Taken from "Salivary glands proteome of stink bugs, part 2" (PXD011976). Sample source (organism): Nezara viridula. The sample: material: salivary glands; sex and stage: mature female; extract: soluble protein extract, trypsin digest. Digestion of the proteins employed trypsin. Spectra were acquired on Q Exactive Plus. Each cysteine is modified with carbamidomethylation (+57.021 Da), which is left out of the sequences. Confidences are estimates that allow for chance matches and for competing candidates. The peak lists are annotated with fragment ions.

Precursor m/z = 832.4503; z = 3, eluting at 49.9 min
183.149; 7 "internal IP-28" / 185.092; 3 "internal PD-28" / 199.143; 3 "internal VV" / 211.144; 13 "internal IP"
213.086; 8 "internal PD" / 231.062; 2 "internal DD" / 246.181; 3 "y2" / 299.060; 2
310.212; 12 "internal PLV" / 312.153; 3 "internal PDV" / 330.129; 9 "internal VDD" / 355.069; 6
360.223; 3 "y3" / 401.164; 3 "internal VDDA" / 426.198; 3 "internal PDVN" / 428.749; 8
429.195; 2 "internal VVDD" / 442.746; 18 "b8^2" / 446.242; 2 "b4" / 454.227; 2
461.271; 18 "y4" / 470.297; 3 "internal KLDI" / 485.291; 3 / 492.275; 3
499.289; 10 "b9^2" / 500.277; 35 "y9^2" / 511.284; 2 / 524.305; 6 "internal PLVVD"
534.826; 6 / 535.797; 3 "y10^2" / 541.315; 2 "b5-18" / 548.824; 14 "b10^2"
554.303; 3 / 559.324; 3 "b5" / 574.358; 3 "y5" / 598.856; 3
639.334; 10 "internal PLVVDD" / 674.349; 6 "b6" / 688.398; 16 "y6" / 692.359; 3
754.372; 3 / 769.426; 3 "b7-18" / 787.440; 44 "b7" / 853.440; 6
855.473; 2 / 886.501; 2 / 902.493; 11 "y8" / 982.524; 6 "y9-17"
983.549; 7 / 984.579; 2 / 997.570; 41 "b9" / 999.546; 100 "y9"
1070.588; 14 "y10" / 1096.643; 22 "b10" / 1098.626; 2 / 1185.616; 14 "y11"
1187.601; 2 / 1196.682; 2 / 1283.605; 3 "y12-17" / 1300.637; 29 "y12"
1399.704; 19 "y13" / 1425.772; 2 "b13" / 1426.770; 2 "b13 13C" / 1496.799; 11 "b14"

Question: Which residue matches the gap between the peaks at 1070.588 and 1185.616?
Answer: Gap: 115.028 | Match: aspartate (D) | Residue mass: 115.027

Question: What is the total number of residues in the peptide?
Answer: Number of residues: 23.

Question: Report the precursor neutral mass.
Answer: First m/z − 1.00728, then × 3: 2494.329 Da.

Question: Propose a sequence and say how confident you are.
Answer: {"GPYKLDIPLVVDDAPDVNITNVK": "99%"}

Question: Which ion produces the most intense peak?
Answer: Peak at m/z 999.546, assigned y9: the last 9 residues (PDVNITNVK), charge 1+.